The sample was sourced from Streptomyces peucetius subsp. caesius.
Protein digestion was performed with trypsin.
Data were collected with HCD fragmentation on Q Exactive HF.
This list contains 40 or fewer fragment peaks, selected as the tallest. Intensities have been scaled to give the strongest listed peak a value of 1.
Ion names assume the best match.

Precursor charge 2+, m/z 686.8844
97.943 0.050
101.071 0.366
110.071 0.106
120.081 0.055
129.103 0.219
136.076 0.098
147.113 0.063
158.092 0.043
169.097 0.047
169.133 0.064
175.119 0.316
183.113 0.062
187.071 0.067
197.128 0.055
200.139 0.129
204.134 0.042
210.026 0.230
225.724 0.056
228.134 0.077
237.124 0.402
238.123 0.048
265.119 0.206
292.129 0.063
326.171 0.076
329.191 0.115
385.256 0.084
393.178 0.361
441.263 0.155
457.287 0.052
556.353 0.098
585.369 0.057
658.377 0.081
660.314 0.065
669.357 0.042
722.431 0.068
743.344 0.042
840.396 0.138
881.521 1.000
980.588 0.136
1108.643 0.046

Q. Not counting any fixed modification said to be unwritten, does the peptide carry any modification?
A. No modification to report.

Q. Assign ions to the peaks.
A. y8 881.52 | a2 237.12 | imm(Q) 101.07 | b3 393.18 | y1 175.12 | b2 265.12 | y8^2 441.26 | y9 980.59 | internal QV-CO 200.14 | y3 329.19 | y5 556.35 | imm(Y) 136.08 | internal QV 228.13 | internal PVE 326.17 | internal VP-CO 169.13 | internal YQ 292.13 | internal VP 197.13 | y4 457.29 | y10 1108.64 | y1-NH3 158.09

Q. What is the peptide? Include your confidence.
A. TYQVPVEVKPGR
Assignment confidence: 99%

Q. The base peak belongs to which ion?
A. m/z 881.521 = y8; the last 8 residues (PVEVKPGR), charge 1+.

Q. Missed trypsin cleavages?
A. No.